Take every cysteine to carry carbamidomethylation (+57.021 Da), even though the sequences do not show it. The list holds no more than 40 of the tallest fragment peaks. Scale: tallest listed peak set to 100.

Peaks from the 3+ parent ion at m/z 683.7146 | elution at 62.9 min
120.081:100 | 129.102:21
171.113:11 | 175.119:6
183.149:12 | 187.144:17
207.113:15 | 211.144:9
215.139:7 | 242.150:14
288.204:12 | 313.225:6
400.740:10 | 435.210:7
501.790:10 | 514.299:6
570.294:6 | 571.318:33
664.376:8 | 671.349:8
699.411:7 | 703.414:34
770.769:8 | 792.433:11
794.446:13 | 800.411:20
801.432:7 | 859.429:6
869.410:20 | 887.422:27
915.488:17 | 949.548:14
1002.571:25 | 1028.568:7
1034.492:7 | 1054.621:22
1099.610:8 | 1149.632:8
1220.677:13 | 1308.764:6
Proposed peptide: LGAVFNQVAFPLQYTPRK
Estimated probability: 0.90
Error: +0.6 ppm; Cleavages seen: 7 of 17; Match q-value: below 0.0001; Residues whose order the peaks leave open: L1-G2, V4-V8, P11-L12, Y14-K18
Fragment annotation:
664.376: y5
792.433: y6
1002.571: y8
501.790: y8(2+)
1149.632: y9
1220.677: y10
171.113: b2
242.150: b3
129.102: y1-18
120.081: F immonium
Likely interfering peptide: NVREATESFASDPILYRPVAVALDTKGPEIR (5+), giving y1 175.119, y2 288.204, y4 514.299, b5 570.294, y5 571.318, b6 671.349, y6 699.411, b8 887.422, y8 915.488, y9 1028.568, b9 1034.492, y10 1099.610

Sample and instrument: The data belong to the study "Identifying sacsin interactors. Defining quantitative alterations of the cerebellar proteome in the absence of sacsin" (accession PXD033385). Organisms in this study: Homo sapiens and Mus musculus. The sample: strain: C57BL/6; material: cerebellum; genotype: wild type; extract: whole tissue lysate (8 M urea); method: Orbitrap Exploris 480. Proteins were subjected to digestion with trypsin. Fragmentation = HCD.